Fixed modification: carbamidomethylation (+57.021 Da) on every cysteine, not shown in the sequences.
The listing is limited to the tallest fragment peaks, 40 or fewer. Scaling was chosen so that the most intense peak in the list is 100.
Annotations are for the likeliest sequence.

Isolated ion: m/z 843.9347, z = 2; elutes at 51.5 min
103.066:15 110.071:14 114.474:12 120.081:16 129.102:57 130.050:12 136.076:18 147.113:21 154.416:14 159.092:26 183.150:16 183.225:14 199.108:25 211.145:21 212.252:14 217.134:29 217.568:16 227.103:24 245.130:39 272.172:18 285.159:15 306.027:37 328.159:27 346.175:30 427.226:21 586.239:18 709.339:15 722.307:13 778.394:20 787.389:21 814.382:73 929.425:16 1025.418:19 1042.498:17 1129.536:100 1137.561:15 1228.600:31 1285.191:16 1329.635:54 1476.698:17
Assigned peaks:
| m/z | ion |
|---|---|
| 272.172 | y2+ |
| 814.382 | y7+ |
| 929.425 | y8+ |
| 1042.498 | y9+ |
| 1129.536 | y10+ |
| 1228.600 | y11+ |
| 1329.635 | y12+ |
| 1476.698 | y13+ |
| 787.389 | y14++ |
| 211.145 | b2+ |
| 778.394 | y14-H2O++ |
| 183.150 | a2+ |
| 346.175 | int PFT |
| 110.071 | Imm-H |
| 120.081 | Imm-F |
Likeliest peptide: IPFTVSLDNGHSFPR
Reliability: 0.99
Chemical formula: C77H115N21O22; Calculated mass: 1685.8526 Da; Error: +1.4 ppm; Cleavages seen: 9 of 14; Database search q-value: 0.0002; Precursor neutral mass: 1685.855 Da

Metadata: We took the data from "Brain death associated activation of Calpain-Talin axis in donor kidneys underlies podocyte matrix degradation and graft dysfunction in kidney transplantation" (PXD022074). The analysed material came from Homo sapiens. The peptides come from proteins digested with trypsin. The instrument was Q Exactive HF.